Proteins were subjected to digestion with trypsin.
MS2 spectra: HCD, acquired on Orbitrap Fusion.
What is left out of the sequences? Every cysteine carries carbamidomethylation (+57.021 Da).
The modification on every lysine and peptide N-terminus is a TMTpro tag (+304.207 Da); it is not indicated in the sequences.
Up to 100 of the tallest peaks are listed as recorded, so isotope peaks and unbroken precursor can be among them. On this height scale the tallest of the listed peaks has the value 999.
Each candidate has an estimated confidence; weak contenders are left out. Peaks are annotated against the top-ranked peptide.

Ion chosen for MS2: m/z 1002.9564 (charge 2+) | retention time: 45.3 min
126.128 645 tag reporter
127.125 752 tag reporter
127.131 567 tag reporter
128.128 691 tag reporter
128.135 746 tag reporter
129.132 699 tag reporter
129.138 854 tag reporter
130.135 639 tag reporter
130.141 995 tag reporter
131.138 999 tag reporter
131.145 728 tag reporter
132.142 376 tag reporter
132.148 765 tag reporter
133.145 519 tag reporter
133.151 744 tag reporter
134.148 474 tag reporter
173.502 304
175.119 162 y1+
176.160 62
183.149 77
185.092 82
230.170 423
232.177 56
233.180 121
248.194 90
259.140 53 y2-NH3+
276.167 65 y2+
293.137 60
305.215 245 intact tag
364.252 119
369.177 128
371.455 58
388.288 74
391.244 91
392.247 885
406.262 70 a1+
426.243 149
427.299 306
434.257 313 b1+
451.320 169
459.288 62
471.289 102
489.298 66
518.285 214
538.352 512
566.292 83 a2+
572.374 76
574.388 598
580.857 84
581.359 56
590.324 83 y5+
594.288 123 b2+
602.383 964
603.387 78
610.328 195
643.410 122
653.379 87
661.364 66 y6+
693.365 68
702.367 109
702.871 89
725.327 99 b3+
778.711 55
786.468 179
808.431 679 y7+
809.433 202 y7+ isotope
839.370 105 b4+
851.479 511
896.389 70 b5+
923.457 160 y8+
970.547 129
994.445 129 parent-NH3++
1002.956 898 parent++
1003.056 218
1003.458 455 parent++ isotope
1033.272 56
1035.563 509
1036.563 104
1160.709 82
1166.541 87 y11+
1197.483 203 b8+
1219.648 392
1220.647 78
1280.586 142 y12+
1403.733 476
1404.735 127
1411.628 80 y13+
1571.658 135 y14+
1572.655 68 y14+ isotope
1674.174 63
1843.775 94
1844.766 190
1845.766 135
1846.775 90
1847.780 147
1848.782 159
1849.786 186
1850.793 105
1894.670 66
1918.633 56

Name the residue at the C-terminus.
Arginine (R).

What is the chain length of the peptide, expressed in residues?
The peptide has 15 residues.

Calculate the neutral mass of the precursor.
Applying (m/z − 1.00728) × 2 yields 2003.898 Da.

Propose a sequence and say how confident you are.
- ECMNGGEDFASQVTR	confident

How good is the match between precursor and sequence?
Theoretical m/z 1002.9574; mass error -1.0 ppm.

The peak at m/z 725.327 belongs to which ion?
m/z 725.327 = b3+; the first 3 residues (ECM), charge 1+.

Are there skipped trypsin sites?
Count: 0.

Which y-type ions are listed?
y1, y2, y5, y6, y7, y8, y11, y12, y13 and y14.